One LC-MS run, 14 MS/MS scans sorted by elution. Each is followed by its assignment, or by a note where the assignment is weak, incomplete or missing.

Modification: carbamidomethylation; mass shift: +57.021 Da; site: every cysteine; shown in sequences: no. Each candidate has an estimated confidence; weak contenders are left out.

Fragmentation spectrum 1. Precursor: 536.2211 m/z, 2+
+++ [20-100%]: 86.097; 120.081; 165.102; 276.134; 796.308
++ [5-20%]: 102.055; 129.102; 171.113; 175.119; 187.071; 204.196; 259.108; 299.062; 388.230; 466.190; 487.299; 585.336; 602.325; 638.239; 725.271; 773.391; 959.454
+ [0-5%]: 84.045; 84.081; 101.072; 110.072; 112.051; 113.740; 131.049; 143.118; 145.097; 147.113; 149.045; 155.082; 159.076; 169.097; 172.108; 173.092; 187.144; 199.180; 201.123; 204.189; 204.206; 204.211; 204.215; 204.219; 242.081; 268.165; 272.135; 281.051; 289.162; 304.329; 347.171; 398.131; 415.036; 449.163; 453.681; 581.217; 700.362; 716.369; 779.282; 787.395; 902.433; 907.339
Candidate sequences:
1) FQASGDCMR [99%]
Mods: only the fixed ones | Chemical formula: C42H66N14O15S2 | Calculated monoisotopic mass: 1070.4273 Da | Explained intensity: 45%
Annotated peaks:
120.081 immonium F
796.308 y7
276.134 b2
725.271 y6
466.190 y3
259.108 b2-NH3
175.119 y1
638.239 y5
907.339 y8-NH3
84.045 immonium Q-NH3
159.076 int. AS
779.282 y7-NH3
581.217 y4
101.072 immonium Q
453.681 y8-H2O^2
449.163 y3-NH3
347.171 b3

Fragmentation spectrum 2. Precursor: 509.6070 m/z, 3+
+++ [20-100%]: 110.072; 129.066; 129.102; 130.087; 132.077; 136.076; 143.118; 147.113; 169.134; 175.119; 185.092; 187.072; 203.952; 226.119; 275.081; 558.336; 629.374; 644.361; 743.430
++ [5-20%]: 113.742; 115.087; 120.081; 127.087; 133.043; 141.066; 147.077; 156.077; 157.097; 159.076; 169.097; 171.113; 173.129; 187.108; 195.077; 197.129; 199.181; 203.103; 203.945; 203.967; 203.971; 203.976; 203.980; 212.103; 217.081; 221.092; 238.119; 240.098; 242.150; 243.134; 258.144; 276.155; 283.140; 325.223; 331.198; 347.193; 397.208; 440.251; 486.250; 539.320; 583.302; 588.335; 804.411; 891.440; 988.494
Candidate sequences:
1) VDKPVPSSEQLAEK [90%]
Mods: none | Chemical formula: C66H111N17O24 | Calculated monoisotopic mass: 1525.7988 Da | Explained intensity: 23%
Annotated peaks:
129.102 y1-H2O
147.113 y1
130.087 y1-NH3
804.411 y7
988.494 y9
539.320 b5
347.193 y3
187.108 a2
397.208 b8-NH3^2
440.251 b4
891.440 y8
258.144 y2-H2O
588.335 y5
276.155 y2

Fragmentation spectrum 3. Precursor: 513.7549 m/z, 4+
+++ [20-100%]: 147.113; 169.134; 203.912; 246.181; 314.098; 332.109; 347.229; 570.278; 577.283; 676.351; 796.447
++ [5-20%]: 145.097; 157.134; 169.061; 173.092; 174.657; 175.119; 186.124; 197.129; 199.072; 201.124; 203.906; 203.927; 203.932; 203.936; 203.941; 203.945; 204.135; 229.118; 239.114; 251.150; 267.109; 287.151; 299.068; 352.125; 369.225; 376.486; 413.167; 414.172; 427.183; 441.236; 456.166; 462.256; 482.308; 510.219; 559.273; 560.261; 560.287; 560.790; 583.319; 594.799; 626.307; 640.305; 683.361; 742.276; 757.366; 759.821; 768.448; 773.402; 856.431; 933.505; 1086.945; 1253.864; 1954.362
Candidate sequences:
1) FRHELIHEGCPVDDTVK [99%]
Mods: only the fixed ones | Chemical formula: C89H138N26O28S | Calculated monoisotopic mass: 2050.9895 Da | Explained intensity: 60%
Annotated peaks:
577.283 y5
147.113 y1
796.447 b6
169.134 int. PV-CO
332.109 int. DDT
246.181 y2
347.229 y3
314.098 int. DDT-H2O
570.278 b4
676.351 y6
773.402 y7
683.361 b5
462.256 y4
287.151 b2-NH3
768.448 a6
640.305 b10^2
560.790 b9^2 isotope
560.287 b9^2
559.273 y5-H2O
933.505 b7
441.236 b3
197.129 int. PV
427.183 int. PVDD
201.124 int. TV
267.109 int. HE
251.150 int. IH
239.114 int. HE-CO

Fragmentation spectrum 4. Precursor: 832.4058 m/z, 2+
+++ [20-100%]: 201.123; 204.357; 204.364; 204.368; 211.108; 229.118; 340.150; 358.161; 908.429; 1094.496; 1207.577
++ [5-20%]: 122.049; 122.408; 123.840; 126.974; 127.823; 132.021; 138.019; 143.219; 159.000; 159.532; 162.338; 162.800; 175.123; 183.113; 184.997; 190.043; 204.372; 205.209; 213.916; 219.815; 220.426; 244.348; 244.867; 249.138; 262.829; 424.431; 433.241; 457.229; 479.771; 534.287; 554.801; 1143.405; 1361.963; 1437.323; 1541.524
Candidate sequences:
1) EVEVIGESASETTGQK [90%]
Mods: none | Chemical formula: C68H114N18O30 | Calculated monoisotopic mass: 1662.7948 Da | Explained intensity: 50%
Annotated peaks:
1094.496 y11
358.161 b3
229.118 b2
340.150 b3-H2O
201.123 a2
211.108 b2-H2O
908.429 y9
1207.577 y12
457.229 b4
534.287 y5
433.241 y4

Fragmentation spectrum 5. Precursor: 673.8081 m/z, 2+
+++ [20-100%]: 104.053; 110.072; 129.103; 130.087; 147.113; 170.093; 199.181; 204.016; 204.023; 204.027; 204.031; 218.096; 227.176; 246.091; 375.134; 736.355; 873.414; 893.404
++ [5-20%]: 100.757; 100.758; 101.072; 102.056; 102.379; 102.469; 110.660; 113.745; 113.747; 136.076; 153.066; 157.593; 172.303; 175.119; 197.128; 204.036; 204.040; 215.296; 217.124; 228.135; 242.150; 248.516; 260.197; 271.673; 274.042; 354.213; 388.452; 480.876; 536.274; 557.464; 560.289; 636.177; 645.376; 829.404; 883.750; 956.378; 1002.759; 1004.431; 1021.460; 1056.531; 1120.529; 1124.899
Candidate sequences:
1) NMEVHTDEMLK [99%]
Mods: none | Chemical formula: C55H91N15O20S2 | Calculated monoisotopic mass: 1345.6006 Da | Explained intensity: 38%
Annotated peaks:
147.113 y1
129.103 y1-H2O
110.072 immonium H
246.091 b2
130.087 y1-NH3
873.414 y7
375.134 b3
218.096 a2
736.355 y6
104.053 immonium M
260.197 y2
102.056 immonium E
956.378 b8

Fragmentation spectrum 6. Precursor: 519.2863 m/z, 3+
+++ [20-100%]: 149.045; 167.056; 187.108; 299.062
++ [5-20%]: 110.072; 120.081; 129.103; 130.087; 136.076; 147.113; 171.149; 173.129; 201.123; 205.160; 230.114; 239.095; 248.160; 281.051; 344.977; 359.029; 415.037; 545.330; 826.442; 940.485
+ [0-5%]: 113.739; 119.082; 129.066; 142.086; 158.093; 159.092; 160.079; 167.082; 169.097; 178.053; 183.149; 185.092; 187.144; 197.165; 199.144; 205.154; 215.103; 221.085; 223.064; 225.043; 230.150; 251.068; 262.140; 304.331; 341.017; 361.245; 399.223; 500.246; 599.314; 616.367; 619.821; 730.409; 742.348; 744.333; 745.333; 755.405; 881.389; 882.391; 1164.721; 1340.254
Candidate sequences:
1) VVDRLDGANAPSLTK [99%]
Mods: none | Chemical formula: C66H114N20O23 | Calculated monoisotopic mass: 1554.8366 Da | Explained intensity: 21%
Annotated peaks:
129.103 y1-H2O
545.330 y5
171.149 a2
147.113 y1
826.442 b8
940.485 b9
248.160 y2
130.087 y1-NH3
730.409 y7
230.150 y2-H2O
199.144 b2
755.405 b7
361.245 y3
616.367 y6

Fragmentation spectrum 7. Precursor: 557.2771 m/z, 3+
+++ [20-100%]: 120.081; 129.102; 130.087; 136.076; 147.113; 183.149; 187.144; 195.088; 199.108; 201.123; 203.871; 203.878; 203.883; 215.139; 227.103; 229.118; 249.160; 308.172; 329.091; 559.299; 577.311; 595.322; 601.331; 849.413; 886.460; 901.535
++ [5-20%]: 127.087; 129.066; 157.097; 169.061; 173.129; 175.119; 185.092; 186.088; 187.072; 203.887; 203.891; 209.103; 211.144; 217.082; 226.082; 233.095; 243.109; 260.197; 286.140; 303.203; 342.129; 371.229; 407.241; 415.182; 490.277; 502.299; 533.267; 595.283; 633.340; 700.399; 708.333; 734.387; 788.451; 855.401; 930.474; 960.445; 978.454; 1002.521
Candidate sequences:
1) GHIVTSPEDTMNQLK [99%]
Mods: none | Chemical formula: C70H116N20O25S | Calculated monoisotopic mass: 1668.8141 Da | Explained intensity: 33%
Annotated peaks:
195.088 b2
308.172 b3
147.113 y1
129.102 y1-H2O
130.087 y1-NH3
577.311 b6-H2O
595.322 b6
849.413 y7
342.129 int. PED
407.241 b4
286.140 int. TSP
502.299 y4
633.340 y5
415.182 int. TSPE
490.277 b5-H2O
734.387 y6
371.229 y3-NH3
260.197 y2
978.454 y8
960.445 y8-H2O

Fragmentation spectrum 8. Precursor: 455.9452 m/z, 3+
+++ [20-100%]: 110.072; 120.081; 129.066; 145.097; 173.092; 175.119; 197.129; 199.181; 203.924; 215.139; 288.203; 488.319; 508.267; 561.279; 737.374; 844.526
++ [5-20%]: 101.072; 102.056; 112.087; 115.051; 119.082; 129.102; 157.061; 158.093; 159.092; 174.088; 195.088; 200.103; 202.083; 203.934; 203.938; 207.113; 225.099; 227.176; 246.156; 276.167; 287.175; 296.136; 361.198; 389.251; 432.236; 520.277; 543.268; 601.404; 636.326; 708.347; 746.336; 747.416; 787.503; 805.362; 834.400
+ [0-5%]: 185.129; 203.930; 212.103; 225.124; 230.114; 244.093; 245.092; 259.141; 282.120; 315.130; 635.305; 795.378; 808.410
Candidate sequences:
1) ILASHGSVIVITR [99%]
Mods: none | Chemical formula: C61H108N18O17 | Calculated monoisotopic mass: 1364.8140 Da | Explained intensity: 26%
Annotated peaks:
175.119 y1
110.072 immonium H
199.181 a2
844.526 y8
488.319 y4
389.251 y3
601.404 y5
158.093 y1-NH3
787.503 y7
227.176 b2
276.167 y2
112.087 immonium R-NH3
747.416 b8-H2O
296.136 int. ASH
259.141 y2-NH3
282.120 int. SHG

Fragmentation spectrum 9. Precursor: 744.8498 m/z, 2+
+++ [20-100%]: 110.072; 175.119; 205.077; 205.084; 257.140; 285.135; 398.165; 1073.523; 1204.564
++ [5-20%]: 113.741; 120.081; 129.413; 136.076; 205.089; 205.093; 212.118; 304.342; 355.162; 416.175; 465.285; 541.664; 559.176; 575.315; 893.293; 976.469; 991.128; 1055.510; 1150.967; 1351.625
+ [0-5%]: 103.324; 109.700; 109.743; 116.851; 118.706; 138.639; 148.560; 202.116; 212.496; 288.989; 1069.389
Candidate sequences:
1) HFMPSAQDLTADR [99%]
Mods: none | Chemical formula: C63H97N19O21S | Calculated monoisotopic mass: 1487.6827 Da | Explained intensity: 73%
Annotated peaks:
110.072 immonium H
398.165 b3-H2O
285.135 b2
257.140 a2
1073.523 y10
1204.564 y11
175.119 y1
1351.625 y12
575.315 y5
416.175 b3
120.081 immonium F
976.469 y9
1055.510 y10-H2O

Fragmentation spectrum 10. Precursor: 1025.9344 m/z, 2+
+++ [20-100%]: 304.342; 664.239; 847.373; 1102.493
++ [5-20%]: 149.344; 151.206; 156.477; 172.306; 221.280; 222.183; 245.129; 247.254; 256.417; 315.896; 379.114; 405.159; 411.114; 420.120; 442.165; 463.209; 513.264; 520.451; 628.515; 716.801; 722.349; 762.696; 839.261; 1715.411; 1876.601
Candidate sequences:
1) DGLPFCSGDPGTPATDCQR [60%]
Annotated peaks:
1102.493 y10
847.373 y7
664.239 int. PFCSGD
463.209 y3
405.159 int. PFC
420.120 int. CSGD

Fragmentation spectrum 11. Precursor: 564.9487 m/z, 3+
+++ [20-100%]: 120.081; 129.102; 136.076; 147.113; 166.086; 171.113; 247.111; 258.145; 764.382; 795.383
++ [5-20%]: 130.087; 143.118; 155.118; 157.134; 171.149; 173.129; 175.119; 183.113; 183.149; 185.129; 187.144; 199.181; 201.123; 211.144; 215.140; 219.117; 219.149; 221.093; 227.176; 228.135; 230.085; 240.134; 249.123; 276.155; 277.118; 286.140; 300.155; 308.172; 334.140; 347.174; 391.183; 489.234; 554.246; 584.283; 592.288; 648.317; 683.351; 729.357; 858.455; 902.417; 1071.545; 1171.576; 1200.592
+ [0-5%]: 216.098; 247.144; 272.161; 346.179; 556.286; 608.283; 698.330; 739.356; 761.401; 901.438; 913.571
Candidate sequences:
1) VM(ox)VFEGLHPIYDEK [99%]
Mods: oxidation on M2 | Chemical formula: C78H117N17O23S | Calculated monoisotopic mass: 1691.8229 Da | Explained intensity: 44%
Annotated peaks:
120.081 immonium F
129.102 y1-H2O
247.111 b2
258.145 y2-H2O
136.076 immonium Y
764.382 y6
147.113 y1
276.155 y2
183.113 b2-CH4SO
130.087 y1-NH3
219.117 a2
554.246 y4
334.140 int. FEG
592.288 y10-NH3^2
1071.545 y9
300.155 int. EGL
308.172 int. GLH
391.183 y3
489.234 int. PIYD
1200.592 y10
901.438 y7
346.179 b3

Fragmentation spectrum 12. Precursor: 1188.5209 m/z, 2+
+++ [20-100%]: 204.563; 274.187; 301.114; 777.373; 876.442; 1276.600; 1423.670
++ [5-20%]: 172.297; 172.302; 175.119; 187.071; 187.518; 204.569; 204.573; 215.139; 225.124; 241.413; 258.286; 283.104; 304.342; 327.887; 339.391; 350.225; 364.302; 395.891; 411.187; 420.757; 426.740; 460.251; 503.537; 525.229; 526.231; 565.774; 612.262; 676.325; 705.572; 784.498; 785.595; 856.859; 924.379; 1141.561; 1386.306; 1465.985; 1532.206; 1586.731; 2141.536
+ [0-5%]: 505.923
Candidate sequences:
1) ELGENSCYFSPTDVTSEADVR [90%]
Mods: only the fixed ones | Chemical formula: C99H150N26O40S | Calculated monoisotopic mass: 2375.0223 Da | Explained intensity: 58%
Annotated peaks:
274.187 y2
1276.600 y12
1423.670 y13
876.442 y8
777.373 y7
301.114 int. GEN
175.119 y1
1586.731 y14
612.262 b6-H2O
187.071 int. GE
676.325 y6
215.139 a2
411.187 b4-H2O
225.124 b2-H2O
525.229 b5-H2O
460.251 y4
283.104 int. GEN-H2O

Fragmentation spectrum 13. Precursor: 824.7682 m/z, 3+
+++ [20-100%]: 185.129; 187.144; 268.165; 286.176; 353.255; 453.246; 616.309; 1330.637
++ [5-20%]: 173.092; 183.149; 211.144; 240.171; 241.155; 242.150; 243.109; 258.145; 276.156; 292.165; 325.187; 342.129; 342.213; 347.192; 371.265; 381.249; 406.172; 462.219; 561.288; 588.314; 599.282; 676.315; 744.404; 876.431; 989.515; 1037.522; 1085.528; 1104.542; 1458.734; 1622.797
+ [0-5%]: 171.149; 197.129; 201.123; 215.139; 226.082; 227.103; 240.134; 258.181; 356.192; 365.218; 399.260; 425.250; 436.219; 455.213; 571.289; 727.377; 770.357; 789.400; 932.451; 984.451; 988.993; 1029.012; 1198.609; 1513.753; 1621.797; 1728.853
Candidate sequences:
1) IATIPLNQYKPEDISLDVDAEK [99%]
Mods: none | Chemical formula: C110H178N26O38 | Calculated monoisotopic mass: 2471.2795 Da | Explained intensity: 84%
Annotated peaks:
268.165 b3-H2O
286.176 b3
185.129 b2
1330.637 y12
187.144 int. TI-CO
453.246 int. PLNQ
616.309 int. PLNQY
347.192 y3
381.249 b4-H2O
561.288 y5
183.149 int. IP-CO
744.404 int. PLNQYK
325.187 int. PLN
462.219 y4
876.431 y8
1037.522 y18^2
211.144 int. IP
676.315 y6
371.265 a4
243.109 int. NQ
1458.734 y13
406.172 int. NQY
989.515 y9
173.092 int. AT
258.145 y2-H2O
276.156 y2
342.129 int. PED
292.165 int. YK
1622.797 y14 isotope
1104.542 y10
1621.797 y14
215.139 int. TI
789.400 y7
197.129 int. TI-H2O
356.192 int. LNQ
455.213 int. PEDI
227.103 int. PE
258.181 a3
932.451 y16^2
988.993 y17^2
1029.012 y18-NH3^2
201.123 int. IS
399.260 b4

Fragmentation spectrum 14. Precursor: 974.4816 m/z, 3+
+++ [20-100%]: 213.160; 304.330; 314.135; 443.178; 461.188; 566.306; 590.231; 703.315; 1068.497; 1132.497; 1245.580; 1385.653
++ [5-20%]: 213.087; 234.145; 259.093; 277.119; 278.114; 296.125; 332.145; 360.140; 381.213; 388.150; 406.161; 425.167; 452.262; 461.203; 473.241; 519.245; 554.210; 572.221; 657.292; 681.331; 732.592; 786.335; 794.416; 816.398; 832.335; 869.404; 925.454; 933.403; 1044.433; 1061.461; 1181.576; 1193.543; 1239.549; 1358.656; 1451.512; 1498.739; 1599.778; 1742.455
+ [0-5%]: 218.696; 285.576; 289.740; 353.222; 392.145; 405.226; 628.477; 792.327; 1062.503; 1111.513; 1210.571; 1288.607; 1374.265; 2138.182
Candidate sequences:
1) LVLSDEFEEFLTIPAYEMLDNPHAK [90%]
Mods: none | Chemical formula: C134H201N29O42S | Calculated monoisotopic mass: 2920.4205 Da | Explained intensity: 32%
Annotated peaks:
1385.653 y12
213.160 b2
566.306 y5
452.262 y4
925.454 y8
388.150 int. EFE-H2O
406.161 int. EFE
1599.778 y14
681.331 y6
461.203 int. PAYE
794.416 y7
1498.739 y13
519.245 y9-NH3^2
1062.503 b9
1288.607 y11
392.145 int. DEF

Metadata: The sample was digested using trypsin. Mass spectrometer used: Q Exactive.